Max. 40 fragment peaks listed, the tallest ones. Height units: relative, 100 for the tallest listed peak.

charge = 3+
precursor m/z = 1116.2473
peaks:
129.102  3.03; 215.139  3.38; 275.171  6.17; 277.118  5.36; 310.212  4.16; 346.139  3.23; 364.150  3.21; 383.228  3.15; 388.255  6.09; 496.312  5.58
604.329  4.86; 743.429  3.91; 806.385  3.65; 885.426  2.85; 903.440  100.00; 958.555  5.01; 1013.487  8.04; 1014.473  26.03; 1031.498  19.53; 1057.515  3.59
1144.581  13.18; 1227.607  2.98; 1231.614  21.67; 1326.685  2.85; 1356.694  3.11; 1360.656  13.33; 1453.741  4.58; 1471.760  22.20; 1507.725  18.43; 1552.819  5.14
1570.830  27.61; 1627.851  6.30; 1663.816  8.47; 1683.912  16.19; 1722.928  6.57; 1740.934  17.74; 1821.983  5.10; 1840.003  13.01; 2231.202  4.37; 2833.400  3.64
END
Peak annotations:
| m/z | ion |
|---|---|
| 903.44 | y_9 |
| 1570.83 | b_15 |
| 1014.47 | y_10-NH3 |
| 1471.76 | b_14 |
| 1231.61 | y_12 |
| 1031.50 | y_10 |
| 1507.73 | y_14 |
| 1740.93 | b_17 |
| 1683.91 | b_16 |
| 1360.66 | y_13 |
| 1144.58 | y_11 |
| 1840.00 | b_18 |
| 1663.82 | y_16 |
| 1013.49 | y_10-H2O |
| 1722.93 | b_17-H2O |
| 275.17 | y_3 |
| 388.26 | y_4 |
| 496.31 | b_5-H2O |
| 277.12 | FE internal |
| 1552.82 | b_15-H2O |
| 1821.98 | b_18-H2O |
| 958.56 | b_9 |
| 604.33 | y_6 |
| 1453.74 | b_14-H2O |
| 310.21 | b_3-H2O |
| 743.43 | b_7 |
| 806.39 | y_8 |
| 2833.40 | y_27 |
| 215.14 | b_2 |
| 346.14 | FES-H2O internal |
| 364.15 | FES internal |
| 129.10 | y_1-H2O |
| 885.43 | y_9-H2O |
Peptide: ITLSVTQSKPETGEVIGVFESIQPSDTDLGAK
Match probability: 0.99
Modified residues: none | Calculated mass: 3345.7191 Da | Matched intensity: 94% | Backbone bonds with an ion: 18 of 31 | Observed mass: 3345.720 Da | Stretches of unproven order: I1-T2, L3-V5, T6-Q7, S8-K9, P10-E14, S25-D26, T27-D28, G30-K32

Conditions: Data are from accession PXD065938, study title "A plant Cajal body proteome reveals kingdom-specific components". Organism: Nicotiana benthamiana. Digested with trypsin. The peak lists were processed by MaxQuant, which moves fragments of known charge to their 1+ m/z.